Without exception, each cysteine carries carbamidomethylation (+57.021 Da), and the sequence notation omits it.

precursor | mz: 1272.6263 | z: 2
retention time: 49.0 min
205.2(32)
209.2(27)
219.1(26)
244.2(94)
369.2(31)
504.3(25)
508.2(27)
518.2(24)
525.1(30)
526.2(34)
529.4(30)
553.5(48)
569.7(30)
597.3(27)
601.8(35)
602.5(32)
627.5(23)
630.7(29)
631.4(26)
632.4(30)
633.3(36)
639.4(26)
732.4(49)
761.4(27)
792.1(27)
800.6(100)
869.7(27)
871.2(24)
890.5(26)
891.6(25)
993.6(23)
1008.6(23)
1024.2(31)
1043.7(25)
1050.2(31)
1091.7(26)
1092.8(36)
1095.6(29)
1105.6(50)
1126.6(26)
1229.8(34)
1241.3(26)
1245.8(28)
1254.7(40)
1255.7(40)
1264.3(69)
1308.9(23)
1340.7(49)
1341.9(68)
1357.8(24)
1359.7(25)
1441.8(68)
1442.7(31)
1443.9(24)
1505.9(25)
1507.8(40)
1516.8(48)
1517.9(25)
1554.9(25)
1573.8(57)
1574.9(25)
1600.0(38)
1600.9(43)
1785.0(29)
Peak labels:
244.2  y2 +PK
504.3  y4 +EM
632.4  y5 +Q
761.4  y6 +E
732.4  b6
1229.8  b11
1516.8  b14 +ESA
1573.8  b15 +G
1340.7  b12-H2O
1517.9  b14 iso1
1574.9  b15 iso1
Hits:
1) AVFEERPATVEESAGPLEQEMPK: very likely
Elemental formula: C110H174N28O39S | Theoretical neutral mass: 2543.2214 Da | Precursor error: +6.6 ppm | Bond coverage: 8 of 22 | From protein: Uncharacterized protein (Tb04.2H8.690, Q583Y4) | Precursor neutral mass: 2543.238 Da | Residues whose order the peaks leave open: A1-R6, P7-E11, E12-A14, P16-L17, E20-M21, P22-K23

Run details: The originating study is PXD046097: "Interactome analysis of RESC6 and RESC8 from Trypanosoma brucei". Taxon: Trypanosoma brucei. The sample: strain: procyclic form 29-13; material: mitochondrial extract; extract: streptavidin pulldown of biotinylated proteins; genotype: RESC8-TurboID, RESC14 RNAi. The peptides come from proteins digested with trypsin. These are HCD spectra acquired on Orbitrap Fusion Lumos. Fragment m/z values are accurate only to about 0.5.